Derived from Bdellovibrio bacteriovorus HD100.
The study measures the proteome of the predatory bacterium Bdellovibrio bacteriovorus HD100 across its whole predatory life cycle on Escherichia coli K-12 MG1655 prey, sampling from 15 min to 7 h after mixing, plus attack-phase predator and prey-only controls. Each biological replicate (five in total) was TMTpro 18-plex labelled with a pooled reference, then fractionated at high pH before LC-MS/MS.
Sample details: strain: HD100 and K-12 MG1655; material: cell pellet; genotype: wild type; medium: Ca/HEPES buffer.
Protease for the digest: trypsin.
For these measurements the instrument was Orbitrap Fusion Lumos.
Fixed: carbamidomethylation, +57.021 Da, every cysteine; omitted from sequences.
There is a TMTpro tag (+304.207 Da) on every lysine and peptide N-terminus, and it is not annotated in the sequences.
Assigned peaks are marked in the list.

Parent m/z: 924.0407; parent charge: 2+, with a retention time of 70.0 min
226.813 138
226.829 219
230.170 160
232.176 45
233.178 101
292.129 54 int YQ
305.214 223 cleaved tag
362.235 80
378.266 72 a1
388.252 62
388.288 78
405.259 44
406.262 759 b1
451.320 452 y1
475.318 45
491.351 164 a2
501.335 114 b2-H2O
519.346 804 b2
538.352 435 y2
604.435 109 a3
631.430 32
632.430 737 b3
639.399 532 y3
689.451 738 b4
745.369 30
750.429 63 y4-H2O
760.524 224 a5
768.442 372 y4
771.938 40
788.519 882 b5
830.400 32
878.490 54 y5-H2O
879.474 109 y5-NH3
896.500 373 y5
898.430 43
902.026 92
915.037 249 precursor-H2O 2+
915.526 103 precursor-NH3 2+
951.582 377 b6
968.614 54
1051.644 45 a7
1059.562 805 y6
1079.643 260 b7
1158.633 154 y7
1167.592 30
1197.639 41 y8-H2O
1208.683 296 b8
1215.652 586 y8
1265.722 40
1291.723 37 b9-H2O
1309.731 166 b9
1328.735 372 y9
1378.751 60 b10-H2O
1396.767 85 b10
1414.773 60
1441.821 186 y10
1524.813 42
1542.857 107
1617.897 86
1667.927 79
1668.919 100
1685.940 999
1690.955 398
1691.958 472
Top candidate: TILGVYQETSK
Estimated probability: 99%
Monoisotopic mass: 1846.0697 Da | Mass error: -1.5 ppm | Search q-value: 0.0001 | Protein: Alginate export domain-containing protein (Bd3348, Q6MI29) | Position in protein: 212-222 | Observed mass: 1846.067 Da | Order taken from the database: none